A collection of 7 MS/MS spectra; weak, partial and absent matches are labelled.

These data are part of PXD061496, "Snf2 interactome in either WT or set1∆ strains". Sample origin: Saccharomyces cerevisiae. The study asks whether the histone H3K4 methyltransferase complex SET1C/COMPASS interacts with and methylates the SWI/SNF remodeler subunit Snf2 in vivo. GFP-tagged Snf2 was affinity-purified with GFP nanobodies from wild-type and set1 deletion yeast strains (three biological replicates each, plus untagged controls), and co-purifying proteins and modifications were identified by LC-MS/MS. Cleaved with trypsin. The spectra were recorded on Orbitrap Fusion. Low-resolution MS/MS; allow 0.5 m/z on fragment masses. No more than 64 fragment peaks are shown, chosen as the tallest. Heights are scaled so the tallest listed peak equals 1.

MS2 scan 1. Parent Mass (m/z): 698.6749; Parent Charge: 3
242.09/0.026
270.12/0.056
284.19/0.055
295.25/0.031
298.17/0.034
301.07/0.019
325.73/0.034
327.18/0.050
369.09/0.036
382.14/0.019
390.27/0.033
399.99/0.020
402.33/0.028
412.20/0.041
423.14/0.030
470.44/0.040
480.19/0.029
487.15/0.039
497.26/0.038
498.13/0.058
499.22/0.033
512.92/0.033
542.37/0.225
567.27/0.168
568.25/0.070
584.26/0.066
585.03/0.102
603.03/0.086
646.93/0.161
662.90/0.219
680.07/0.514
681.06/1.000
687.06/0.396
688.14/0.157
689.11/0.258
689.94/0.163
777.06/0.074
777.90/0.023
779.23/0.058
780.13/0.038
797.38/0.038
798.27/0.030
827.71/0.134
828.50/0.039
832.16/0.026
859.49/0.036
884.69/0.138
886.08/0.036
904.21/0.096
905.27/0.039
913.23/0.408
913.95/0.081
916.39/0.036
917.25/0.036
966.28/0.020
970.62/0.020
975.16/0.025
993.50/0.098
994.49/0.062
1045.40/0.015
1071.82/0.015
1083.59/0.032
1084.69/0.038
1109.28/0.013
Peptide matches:
1. [Formyl]-QLGNTSSVANTPSEIPDAHK	0.85
Marked peaks:
242.09/0.026 a2
270.12/0.056 b2
284.19/0.055 y2
295.25/0.031 none
298.17/0.034 none
301.07/0.019 none
325.73/0.034 none
327.18/0.050 b3
369.09/0.036 none
382.14/0.019 none
390.27/0.033 none
399.99/0.020 none
402.33/0.028 none
412.20/0.041 none
423.14/0.030 b4-H2O
470.44/0.040 none
480.19/0.029 none
487.15/0.039 none
497.26/0.038 y9(2+)
498.13/0.058 none
499.22/0.033 none
512.92/0.033 none
542.37/0.225 b11-H2O(2+) or b5
567.27/0.168 y5
568.25/0.070 y5 iso1
584.26/0.066 none
585.03/0.102 none
603.03/0.086 none
646.93/0.161 y19(3+)
662.90/0.219 none
680.07/0.514 none
681.06/1.000 y13-H2O(2+)
687.06/0.396 none
688.14/0.157 none
689.11/0.258 none
689.94/0.163 none
777.06/0.074 y15(2+)
777.90/0.023 none
779.23/0.058 none
780.13/0.038 none
797.38/0.038 b8-H2O
798.27/0.030 none
827.71/0.134 y16(2+)
828.50/0.039 none
832.16/0.026 none
859.49/0.036 none
884.69/0.138 y17(2+)
886.08/0.036 none
904.21/0.096 y18-H2O(2+)
905.27/0.039 none
913.23/0.408 y18(2+)
913.95/0.081 none
916.39/0.036 none
917.25/0.036 none
966.28/0.020 none
970.62/0.020 none
975.16/0.025 none
993.50/0.098 y9
994.49/0.062 y9 iso1
1045.40/0.015 none
1071.82/0.015 none
1083.59/0.032 none
1084.69/0.038 none
1109.28/0.013 none

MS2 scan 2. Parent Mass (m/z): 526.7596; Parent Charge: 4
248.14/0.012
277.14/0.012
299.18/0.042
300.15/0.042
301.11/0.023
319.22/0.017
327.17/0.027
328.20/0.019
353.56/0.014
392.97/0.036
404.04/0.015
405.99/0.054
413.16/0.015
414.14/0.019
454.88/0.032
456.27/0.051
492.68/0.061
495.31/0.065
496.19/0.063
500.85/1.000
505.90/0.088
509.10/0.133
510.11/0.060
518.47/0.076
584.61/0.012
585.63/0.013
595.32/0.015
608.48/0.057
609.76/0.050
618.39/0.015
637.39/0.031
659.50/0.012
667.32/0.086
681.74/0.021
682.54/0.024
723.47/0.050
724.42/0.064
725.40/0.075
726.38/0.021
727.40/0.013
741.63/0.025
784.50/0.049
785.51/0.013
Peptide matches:
1. [Carbamidomethyl]-NEHGMNAPSVPEFIYLTK	0.55
2. NE[Carbamidomethyl]HGMNAPSVPEFIYLTK	0.10
Same sequence; the site is what is uncertain.
Marked peaks, assuming the first:
248.14/0.012 none
277.14/0.012 none
299.18/0.042 none
300.15/0.042 none
301.11/0.023 none
319.22/0.017 none
327.17/0.027 none
328.20/0.019 none
353.56/0.014 none
392.97/0.036 none
404.04/0.015 none
405.99/0.054 none
413.16/0.015 none
414.14/0.019 none
454.88/0.032 none
456.27/0.051 none
492.68/0.061 none
495.31/0.065 b4
496.19/0.063 none
500.85/1.000 none
505.90/0.088 y8(2+)
509.10/0.133 none
510.11/0.060 none
518.47/0.076 none
584.61/0.012 none
585.63/0.013 none
595.32/0.015 none
608.48/0.057 none
609.76/0.050 none
618.39/0.015 none
637.39/0.031 y5
659.50/0.012 none
667.32/0.086 none
681.74/0.021 none
682.54/0.024 none
723.47/0.050 none
724.42/0.064 none
725.40/0.075 none
726.38/0.021 none
727.40/0.013 none
741.63/0.025 none
784.50/0.049 y6
785.51/0.013 y6 iso1

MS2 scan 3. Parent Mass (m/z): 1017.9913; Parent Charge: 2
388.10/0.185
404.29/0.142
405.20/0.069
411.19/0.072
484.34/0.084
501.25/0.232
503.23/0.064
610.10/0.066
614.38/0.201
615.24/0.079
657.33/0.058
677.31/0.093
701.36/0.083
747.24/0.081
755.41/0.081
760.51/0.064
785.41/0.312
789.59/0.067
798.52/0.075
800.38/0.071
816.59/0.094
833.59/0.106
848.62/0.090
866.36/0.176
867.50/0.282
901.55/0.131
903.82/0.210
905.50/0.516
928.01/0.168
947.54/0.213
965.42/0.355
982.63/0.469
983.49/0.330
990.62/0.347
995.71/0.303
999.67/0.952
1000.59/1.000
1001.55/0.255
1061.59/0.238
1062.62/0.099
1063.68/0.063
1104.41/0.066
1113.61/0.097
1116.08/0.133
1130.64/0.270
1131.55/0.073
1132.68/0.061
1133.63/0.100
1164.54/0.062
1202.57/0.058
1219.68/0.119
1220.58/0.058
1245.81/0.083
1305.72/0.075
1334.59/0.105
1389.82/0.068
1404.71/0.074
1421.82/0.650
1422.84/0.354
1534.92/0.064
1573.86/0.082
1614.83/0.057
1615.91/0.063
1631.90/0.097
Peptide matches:
1. C[Carbamidomethyl]LNLISDSNINNSSVAE[Carbamidomethyl]K	0.70
Marked peaks:
388.10/0.185 b3
404.29/0.142 y3
405.20/0.069 none
411.19/0.072 none
484.34/0.084 b4-NH3
501.25/0.232 b4
503.23/0.064 y4
610.10/0.066 none
614.38/0.201 b5
615.24/0.079 b5 iso1
657.33/0.058 none
677.31/0.093 y6
701.36/0.083 b6
747.24/0.081 none
755.41/0.081 none
760.51/0.064 none
785.41/0.312 none
789.59/0.067 none
798.52/0.075 b7-H2O
800.38/0.071 none
816.59/0.094 b7
833.59/0.106 none
848.62/0.090 none
866.36/0.176 none
867.50/0.282 none
901.55/0.131 none
903.82/0.210 none
905.50/0.516 y8
928.01/0.168 none
947.54/0.213 none
965.42/0.355 none
982.63/0.469 none
983.49/0.330 none
990.62/0.347 none
995.71/0.303 none
999.67/0.952 none
1000.59/1.000 b9-NH3 or y9-H2O
1001.55/0.255 none
1061.59/0.238 none
1062.62/0.099 none
1063.68/0.063 none
1104.41/0.066 none
1113.61/0.097 b10-NH3
1116.08/0.133 none
1130.64/0.270 b10
1131.55/0.073 b10 iso1
1132.68/0.061 none
1133.63/0.100 none
1164.54/0.062 none
1202.57/0.058 y11-NH3
1219.68/0.119 y11
1220.58/0.058 y11 iso1
1245.81/0.083 none
1305.72/0.075 none
1334.59/0.105 y12
1389.82/0.068 none
1404.71/0.074 y13-NH3
1421.82/0.650 y13
1422.84/0.354 y13 iso1
1534.92/0.064 y14
1573.86/0.082 none
1614.83/0.057 b15-NH3
1615.91/0.063 b15-NH3 iso1
1631.90/0.097 b15

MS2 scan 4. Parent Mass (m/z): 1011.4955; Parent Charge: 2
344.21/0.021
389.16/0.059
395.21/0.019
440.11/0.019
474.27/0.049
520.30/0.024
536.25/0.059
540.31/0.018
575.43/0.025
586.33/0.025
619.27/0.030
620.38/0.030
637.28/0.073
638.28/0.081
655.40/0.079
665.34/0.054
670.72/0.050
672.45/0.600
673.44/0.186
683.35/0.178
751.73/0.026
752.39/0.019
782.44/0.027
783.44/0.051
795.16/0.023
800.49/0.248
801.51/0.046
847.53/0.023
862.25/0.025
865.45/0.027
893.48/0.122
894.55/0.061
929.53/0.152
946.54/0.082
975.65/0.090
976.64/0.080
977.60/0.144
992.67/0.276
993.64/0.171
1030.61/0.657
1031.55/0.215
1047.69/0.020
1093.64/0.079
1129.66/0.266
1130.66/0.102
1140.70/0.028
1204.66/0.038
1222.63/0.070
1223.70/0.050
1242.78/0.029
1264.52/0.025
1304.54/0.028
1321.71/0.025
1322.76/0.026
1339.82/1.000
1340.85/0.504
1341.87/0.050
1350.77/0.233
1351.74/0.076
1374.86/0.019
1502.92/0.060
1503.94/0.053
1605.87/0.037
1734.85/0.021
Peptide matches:
1. [Formyl]-FESQYPIVTEQPSAEIR	0.70
2. FES[Formyl]QYPIVTEQPSAEIR	0.20
Same sequence; the site is what is uncertain.
Marked peaks, assuming the first:
344.21/0.021 none
389.16/0.059 none
395.21/0.019 none
440.11/0.019 none
474.27/0.049 none
520.30/0.024 b4
536.25/0.059 none
540.31/0.018 none
575.43/0.025 y5
586.33/0.025 none
619.27/0.030 none
620.38/0.030 none
637.28/0.073 none
638.28/0.081 none
655.40/0.079 none
665.34/0.054 b5-H2O
670.72/0.050 none
672.45/0.600 y6
673.44/0.186 y6 iso1
683.35/0.178 b5
751.73/0.026 none
752.39/0.019 a6
782.44/0.027 y7-H2O
783.44/0.051 y7-NH3
795.16/0.023 none
800.49/0.248 y7
801.51/0.046 y7 iso1
847.53/0.023 none
862.25/0.025 none
865.45/0.027 a7
893.48/0.122 b7
894.55/0.061 b7 iso1
929.53/0.152 y8
946.54/0.082 none
975.65/0.090 b8-NH3
976.64/0.080 none
977.60/0.144 none
992.67/0.276 b8
993.64/0.171 b8 iso1
1030.61/0.657 y9
1031.55/0.215 y9 iso1
1047.69/0.020 none
1093.64/0.079 b9
1129.66/0.266 y10
1130.66/0.102 y10 iso1
1140.70/0.028 none
1204.66/0.038 b10-H2O
1222.63/0.070 b10
1223.70/0.050 b10 iso1
1242.78/0.029 y11
1264.52/0.025 none
1304.54/0.028 none
1321.71/0.025 y12-H2O
1322.76/0.026 none
1339.82/1.000 y12
1340.85/0.504 y12 iso1
1341.87/0.050 none
1350.77/0.233 b11
1351.74/0.076 b11 iso1
1374.86/0.019 none
1502.92/0.060 y13
1503.94/0.053 y13 iso1
1605.87/0.037 b14
1734.85/0.021 b15

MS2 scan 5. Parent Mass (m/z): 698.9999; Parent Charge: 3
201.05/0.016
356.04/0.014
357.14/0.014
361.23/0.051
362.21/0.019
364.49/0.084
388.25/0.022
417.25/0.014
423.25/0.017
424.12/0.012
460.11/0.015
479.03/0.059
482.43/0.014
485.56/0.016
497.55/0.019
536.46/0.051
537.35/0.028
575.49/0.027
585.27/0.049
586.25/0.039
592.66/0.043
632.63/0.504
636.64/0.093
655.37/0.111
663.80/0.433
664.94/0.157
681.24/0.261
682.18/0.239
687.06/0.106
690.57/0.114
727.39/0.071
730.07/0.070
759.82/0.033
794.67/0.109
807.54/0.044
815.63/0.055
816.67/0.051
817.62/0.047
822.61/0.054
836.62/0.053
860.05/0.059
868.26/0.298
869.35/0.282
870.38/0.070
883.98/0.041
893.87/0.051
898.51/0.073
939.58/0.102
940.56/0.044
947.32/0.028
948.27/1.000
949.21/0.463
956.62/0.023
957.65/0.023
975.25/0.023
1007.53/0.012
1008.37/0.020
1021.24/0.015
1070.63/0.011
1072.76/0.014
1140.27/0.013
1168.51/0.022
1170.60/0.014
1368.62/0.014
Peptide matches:
1. SIC[Carbamidomethyl]FEN[Deamidated]C[Carbamidomethyl]LNNDPEILKK	0.35
2. SIC[Carbamidomethyl]FENC[Carbamidomethyl]LN[Deamidated]NDPEILKK	0.30
3. SIC[Carbamidomethyl]FENC[Carbamidomethyl]LNN[Deamidated]DPEILKK	0.25
Same sequence; the site is what is uncertain.
Marked peaks, assuming the first:
201.05/0.016 none
356.04/0.014 none
357.14/0.014 none
361.23/0.051 b3
362.21/0.019 none
364.49/0.084 y6(2+)
388.25/0.022 y3
417.25/0.014 none
423.25/0.017 none
424.12/0.012 none
460.11/0.015 none
479.03/0.059 y8(2+)
482.43/0.014 none
485.56/0.016 none
497.55/0.019 none
536.46/0.051 none
537.35/0.028 none
575.49/0.027 none
585.27/0.049 none
586.25/0.039 none
592.66/0.043 y10(2+)
632.63/0.504 y15(3+)
636.64/0.093 none
655.37/0.111 none
663.80/0.433 y11-H2O(2+) or y11-NH3(2+)
664.94/0.157 none
681.24/0.261 none
682.18/0.239 none
687.06/0.106 none
690.57/0.114 none
727.39/0.071 y6
730.07/0.070 y12(2+)
759.82/0.033 none
794.67/0.109 y13(2+)
807.54/0.044 none
815.63/0.055 none
816.67/0.051 none
817.62/0.047 none
822.61/0.054 none
836.62/0.053 none
860.05/0.059 none
868.26/0.298 y14(2+)
869.35/0.282 none
870.38/0.070 none
883.98/0.041 none
893.87/0.051 none
898.51/0.073 none
939.58/0.102 none
940.56/0.044 none
947.32/0.028 none
948.27/1.000 y15(2+)
949.21/0.463 none
956.62/0.023 y8
957.65/0.023 none
975.25/0.023 b16(2+)
1007.53/0.012 none
1008.37/0.020 b8-NH3
1021.24/0.015 none
1070.63/0.011 y9
1072.76/0.014 none
1140.27/0.013 none
1168.51/0.022 none
1170.60/0.014 none
1368.62/0.014 none

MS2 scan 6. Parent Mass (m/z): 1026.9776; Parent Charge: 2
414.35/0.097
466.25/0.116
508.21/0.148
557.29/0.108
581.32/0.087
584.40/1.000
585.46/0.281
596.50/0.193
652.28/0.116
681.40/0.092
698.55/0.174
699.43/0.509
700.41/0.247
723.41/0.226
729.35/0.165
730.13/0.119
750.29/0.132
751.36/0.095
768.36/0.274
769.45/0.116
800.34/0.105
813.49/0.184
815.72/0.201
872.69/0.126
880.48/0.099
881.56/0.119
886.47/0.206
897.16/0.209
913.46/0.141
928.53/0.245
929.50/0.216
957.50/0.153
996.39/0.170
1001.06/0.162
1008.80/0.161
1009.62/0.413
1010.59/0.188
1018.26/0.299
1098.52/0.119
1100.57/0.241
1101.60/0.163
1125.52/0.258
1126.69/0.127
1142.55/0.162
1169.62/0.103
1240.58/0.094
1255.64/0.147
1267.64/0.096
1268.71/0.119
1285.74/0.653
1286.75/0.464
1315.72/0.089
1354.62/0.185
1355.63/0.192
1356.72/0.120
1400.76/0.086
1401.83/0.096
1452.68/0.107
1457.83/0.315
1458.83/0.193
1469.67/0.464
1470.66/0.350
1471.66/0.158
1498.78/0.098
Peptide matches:
1. FLYGDGN[Deamidated]GKGDNDN[Deamidated]GLGPLK	0.80
2. FLYGDGN[Deamidated]GKGDN[Deamidated]DNGLGPLK	0.20
Same sequence; the site is what is uncertain.
Marked peaks, assuming the first:
414.35/0.097 y4
466.25/0.116 none
508.21/0.148 none
557.29/0.108 none
581.32/0.087 none
584.40/1.000 y6
585.46/0.281 y6 iso1
596.50/0.193 none
652.28/0.116 none
681.40/0.092 y7-H2O
698.55/0.174 none
699.43/0.509 y7
700.41/0.247 y7 iso1
723.41/0.226 none
729.35/0.165 none
730.13/0.119 none
750.29/0.132 b7-H2O
751.36/0.095 none
768.36/0.274 b7
769.45/0.116 b7 iso1
800.34/0.105 none
813.49/0.184 none
815.72/0.201 y17(2+)
872.69/0.126 none
880.48/0.099 none
881.56/0.119 none
886.47/0.206 none
897.16/0.209 y18(2+)
913.46/0.141 none
928.53/0.245 y9
929.50/0.216 none
957.50/0.153 none
996.39/0.170 none
1001.06/0.162 none
1008.80/0.161 none
1009.62/0.413 none
1010.59/0.188 none
1018.26/0.299 prec-H2O(2+)
1098.52/0.119 none
1100.57/0.241 y11
1101.60/0.163 y11 iso1
1125.52/0.258 b11
1126.69/0.127 b11 iso1
1142.55/0.162 none
1169.62/0.103 none
1240.58/0.094 none
1255.64/0.147 none
1267.64/0.096 y13-H2O
1268.71/0.119 y13-NH3
1285.74/0.653 y13
1286.75/0.464 y13 iso1
1315.72/0.089 none
1354.62/0.185 b13
1355.63/0.192 b13 iso1
1356.72/0.120 none
1400.76/0.086 y14
1401.83/0.096 none
1452.68/0.107 b14-NH3
1457.83/0.315 y15
1458.83/0.193 y15 iso1
1469.67/0.464 b14
1470.66/0.350 b14 iso1
1471.66/0.158 none
1498.78/0.098 none

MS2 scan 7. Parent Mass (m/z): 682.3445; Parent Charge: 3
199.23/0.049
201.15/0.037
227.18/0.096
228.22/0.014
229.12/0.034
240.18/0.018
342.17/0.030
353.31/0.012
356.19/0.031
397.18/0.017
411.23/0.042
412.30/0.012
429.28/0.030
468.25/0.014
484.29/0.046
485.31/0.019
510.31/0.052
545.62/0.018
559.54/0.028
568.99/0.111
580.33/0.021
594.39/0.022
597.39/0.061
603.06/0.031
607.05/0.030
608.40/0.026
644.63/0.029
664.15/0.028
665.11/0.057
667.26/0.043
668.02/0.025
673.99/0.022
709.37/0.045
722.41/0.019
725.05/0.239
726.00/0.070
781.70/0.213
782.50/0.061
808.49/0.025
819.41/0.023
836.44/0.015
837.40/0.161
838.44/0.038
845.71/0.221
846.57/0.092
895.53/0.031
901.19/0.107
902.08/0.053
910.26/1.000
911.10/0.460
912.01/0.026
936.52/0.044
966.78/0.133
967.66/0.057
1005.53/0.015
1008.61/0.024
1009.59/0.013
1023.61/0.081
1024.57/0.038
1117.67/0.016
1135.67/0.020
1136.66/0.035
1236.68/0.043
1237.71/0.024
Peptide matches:
1. ILEQIDENWSKE[Carbamidomethyl]DLQK	0.45
2. ILEQIDENWSKED[Carbamidomethyl]LQK	0.15
3. ILEQIDENWSK[Carbamidomethyl]EDLQK	0.10
Same sequence; the site is what is uncertain.
Marked peaks, assuming the first:
199.23/0.049 a2
201.15/0.037 none
227.18/0.096 b2
228.22/0.014 none
229.12/0.034 none
240.18/0.018 none
342.17/0.030 none
353.31/0.012 none
356.19/0.031 b3
397.18/0.017 none
411.23/0.042 none
412.30/0.012 none
429.28/0.030 none
468.25/0.014 none
484.29/0.046 b4
485.31/0.019 b4 iso1
510.31/0.052 none
545.62/0.018 none
559.54/0.028 none
568.99/0.111 none
580.33/0.021 b5-NH3
594.39/0.022 none
597.39/0.061 b5
603.06/0.031 y9(2+)
607.05/0.030 none
608.40/0.026 none
644.63/0.029 none
664.15/0.028 none
665.11/0.057 none
667.26/0.043 y10(2+)
668.02/0.025 none
673.99/0.022 none
709.37/0.045 none
722.41/0.019 none
725.05/0.239 y11(2+)
726.00/0.070 none
781.70/0.213 y12(2+)
782.50/0.061 none
808.49/0.025 none
819.41/0.023 none
836.44/0.015 none
837.40/0.161 none
838.44/0.038 none
845.71/0.221 y13(2+)
846.57/0.092 none
895.53/0.031 none
901.19/0.107 y14-H2O(2+)
902.08/0.053 none
910.26/1.000 y14(2+)
911.10/0.460 none
912.01/0.026 none
936.52/0.044 none
966.78/0.133 y15(2+)
967.66/0.057 none
1005.53/0.015 none
1008.61/0.024 none
1009.59/0.013 none
1023.61/0.081 none
1024.57/0.038 none
1117.67/0.016 none
1135.67/0.020 none
1136.66/0.035 none
1236.68/0.043 none
1237.71/0.024 none